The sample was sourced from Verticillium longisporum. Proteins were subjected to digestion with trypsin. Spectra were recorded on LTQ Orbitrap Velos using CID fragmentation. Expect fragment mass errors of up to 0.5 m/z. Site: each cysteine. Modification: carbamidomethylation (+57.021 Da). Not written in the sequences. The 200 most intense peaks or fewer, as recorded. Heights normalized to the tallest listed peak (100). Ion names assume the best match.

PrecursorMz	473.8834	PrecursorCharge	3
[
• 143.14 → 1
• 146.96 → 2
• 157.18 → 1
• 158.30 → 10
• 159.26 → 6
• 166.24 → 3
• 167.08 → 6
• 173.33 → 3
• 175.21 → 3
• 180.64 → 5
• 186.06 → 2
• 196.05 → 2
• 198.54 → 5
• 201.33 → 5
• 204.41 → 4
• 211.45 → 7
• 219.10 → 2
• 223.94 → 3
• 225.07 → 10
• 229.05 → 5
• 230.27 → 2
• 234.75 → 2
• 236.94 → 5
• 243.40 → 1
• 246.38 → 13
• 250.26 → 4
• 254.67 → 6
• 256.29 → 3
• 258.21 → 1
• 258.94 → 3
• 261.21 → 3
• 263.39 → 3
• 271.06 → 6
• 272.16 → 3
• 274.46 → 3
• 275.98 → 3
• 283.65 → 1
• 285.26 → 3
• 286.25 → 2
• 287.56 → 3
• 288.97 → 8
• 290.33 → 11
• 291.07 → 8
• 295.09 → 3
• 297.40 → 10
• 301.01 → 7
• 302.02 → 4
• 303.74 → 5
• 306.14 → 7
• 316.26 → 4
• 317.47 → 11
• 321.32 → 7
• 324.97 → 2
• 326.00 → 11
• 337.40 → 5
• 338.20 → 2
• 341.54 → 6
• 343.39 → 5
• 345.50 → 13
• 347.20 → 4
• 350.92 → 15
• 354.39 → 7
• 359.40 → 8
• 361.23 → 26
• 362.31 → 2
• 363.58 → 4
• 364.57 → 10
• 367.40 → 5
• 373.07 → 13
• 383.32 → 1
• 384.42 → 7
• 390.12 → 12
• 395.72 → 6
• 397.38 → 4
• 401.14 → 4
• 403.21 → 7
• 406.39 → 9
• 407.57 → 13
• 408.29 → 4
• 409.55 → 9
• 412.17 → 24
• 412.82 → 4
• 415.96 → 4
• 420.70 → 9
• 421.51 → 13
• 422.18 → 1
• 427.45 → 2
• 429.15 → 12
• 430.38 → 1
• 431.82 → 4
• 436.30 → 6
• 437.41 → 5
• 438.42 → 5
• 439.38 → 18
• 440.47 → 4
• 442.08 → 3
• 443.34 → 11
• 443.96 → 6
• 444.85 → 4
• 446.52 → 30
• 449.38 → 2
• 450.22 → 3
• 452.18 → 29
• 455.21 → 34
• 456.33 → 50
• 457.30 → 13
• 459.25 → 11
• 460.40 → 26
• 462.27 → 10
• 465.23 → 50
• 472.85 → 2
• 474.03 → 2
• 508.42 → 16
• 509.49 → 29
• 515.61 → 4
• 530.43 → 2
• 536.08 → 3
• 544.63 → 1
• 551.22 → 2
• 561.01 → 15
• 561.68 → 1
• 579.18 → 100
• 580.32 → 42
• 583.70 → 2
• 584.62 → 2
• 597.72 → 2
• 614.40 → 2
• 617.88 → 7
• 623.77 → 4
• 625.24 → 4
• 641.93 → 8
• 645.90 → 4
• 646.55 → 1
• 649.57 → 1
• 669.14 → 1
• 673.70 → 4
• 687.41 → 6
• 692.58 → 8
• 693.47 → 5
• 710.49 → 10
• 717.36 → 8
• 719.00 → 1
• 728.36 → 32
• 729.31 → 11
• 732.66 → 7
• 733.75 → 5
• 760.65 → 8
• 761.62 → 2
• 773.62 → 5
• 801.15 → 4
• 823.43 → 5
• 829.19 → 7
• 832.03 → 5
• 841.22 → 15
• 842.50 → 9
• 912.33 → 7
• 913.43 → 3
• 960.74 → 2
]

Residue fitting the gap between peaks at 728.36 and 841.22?
The residue mass of leucine or isoleucine (L/I) is 113.08, which matches the gap of 112.86.

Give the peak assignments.
mz,ion
175.21,y1 +R
361.23,y2 +W
579.18,y4 +AM(ox)
290.33,y4 2+
692.58,y5 +L
390.12,y6 2+ +S
728.36,b6
364.57,b6 2+
841.22,b7 +L
421.51,b7 2+
412.17,b7-H2O 2+
362.31,y2 iso1
580.32,y4 iso1
729.31,b6 iso1

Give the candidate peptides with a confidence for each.
YAYQDSLAM(ox)WR (99%)

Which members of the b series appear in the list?
b6 and b7.

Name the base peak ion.
The ion observed at m/z 579.18 is y4. It represents the last 4 residues (AMWR), charge 1+.

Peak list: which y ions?
y1, y2, y4, y5 and y6.